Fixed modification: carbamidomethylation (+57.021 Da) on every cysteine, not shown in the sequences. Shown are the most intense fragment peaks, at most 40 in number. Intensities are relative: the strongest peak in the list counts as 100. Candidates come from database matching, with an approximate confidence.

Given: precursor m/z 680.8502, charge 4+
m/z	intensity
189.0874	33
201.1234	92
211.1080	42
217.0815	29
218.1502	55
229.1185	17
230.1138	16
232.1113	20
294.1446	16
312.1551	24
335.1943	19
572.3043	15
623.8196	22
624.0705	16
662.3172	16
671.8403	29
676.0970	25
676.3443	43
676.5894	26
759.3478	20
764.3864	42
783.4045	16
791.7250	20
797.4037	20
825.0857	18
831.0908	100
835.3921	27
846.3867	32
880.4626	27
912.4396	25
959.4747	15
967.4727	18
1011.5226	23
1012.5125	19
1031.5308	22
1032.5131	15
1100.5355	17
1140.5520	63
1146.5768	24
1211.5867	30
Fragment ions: no assignments
Possible sequences: no peptide assigned

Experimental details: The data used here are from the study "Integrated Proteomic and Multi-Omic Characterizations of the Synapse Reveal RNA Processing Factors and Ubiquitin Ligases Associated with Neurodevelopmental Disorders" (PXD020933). Species in the dataset: Homo sapiens and Mus musculus. Proteins were proteolysed with trypsin. Instrument and fragmentation method: Q Exactive, HCD.